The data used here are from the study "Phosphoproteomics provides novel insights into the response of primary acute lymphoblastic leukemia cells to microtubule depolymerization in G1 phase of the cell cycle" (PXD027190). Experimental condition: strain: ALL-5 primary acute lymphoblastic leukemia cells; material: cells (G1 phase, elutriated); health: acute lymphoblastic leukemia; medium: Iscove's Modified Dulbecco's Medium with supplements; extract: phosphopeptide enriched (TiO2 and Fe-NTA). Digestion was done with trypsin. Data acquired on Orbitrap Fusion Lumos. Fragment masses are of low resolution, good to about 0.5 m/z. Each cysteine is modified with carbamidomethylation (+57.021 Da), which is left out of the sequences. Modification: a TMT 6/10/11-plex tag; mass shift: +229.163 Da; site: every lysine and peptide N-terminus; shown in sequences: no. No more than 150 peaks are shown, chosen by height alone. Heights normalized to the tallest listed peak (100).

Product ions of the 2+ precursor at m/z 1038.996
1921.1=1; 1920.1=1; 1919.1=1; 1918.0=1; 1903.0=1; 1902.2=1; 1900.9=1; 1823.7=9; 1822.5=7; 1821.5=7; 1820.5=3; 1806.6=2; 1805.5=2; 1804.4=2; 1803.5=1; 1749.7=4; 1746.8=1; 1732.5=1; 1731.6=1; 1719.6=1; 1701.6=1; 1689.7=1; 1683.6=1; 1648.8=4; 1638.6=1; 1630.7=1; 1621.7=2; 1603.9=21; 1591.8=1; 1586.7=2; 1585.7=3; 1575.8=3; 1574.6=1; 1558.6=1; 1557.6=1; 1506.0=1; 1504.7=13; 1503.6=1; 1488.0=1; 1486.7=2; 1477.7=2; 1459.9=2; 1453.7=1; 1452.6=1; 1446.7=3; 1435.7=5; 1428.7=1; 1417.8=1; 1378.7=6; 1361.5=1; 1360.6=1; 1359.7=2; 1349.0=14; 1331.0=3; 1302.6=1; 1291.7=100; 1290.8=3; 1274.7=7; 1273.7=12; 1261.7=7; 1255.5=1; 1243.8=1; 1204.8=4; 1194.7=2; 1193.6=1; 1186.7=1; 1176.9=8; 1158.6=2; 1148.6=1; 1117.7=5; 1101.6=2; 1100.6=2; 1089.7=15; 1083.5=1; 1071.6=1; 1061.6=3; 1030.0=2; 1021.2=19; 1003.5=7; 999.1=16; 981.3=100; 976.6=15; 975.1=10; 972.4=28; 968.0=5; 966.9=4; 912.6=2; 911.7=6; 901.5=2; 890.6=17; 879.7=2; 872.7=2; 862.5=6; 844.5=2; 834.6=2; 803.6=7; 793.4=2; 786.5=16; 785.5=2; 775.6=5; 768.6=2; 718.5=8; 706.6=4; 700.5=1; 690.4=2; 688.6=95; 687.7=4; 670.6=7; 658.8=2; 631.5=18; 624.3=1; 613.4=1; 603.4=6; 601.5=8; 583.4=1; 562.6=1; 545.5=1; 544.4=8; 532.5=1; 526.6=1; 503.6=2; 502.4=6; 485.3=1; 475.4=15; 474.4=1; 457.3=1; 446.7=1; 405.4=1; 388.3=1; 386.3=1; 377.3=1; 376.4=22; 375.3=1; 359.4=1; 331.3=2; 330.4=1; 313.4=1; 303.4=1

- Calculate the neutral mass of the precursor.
  2075.977 Da, found by subtracting 1.00728 from the m/z and multiplying the difference by 2.

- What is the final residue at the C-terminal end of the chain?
  Lysine (K)

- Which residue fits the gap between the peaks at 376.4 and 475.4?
  The difference is 99.0, which corresponds to valine (V), residue mass 99.1.

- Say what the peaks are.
    331.3 b1
  376.4 y1
  377.3 y1 iso1
  475.4 y2
  502.4 b3
  503.6 b3 iso1
  544.4 y3-H3PO4
  545.5 y3-H3PO4 iso1
  601.5 y4-H3PO4
  603.4 a4
  631.5 b4
  688.6 y5-H3PO4
  718.5 b5
  775.6 b6
  786.5 y5
  803.6 y6-H3PO4
  862.5 b7
  890.6 y7-H3PO4
  976.6 b8
  1061.6 a9
  1089.7 b9
  1117.7 y9-H3PO4
  1176.9 b10
  1204.8 y10-H3PO4
  1261.7 y11-H3PO4
  1273.7 b11-H2O
  1291.7 b11
  1349.0 y12-H3PO4
  1378.7 b12
  1435.7 b13
  1446.7 y12
  1477.7 y13-H3PO4
  1504.7 b14-H3PO4
  1575.8 y13
  1585.7 b14-NH3
  1586.7 b14-NH3 iso1
  1603.9 b15-H3PO4

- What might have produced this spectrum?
  TGNESGSNLSDSGS[Phospho]VK [99%]

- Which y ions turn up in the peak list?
  y1, y2, y5, y12 and y13.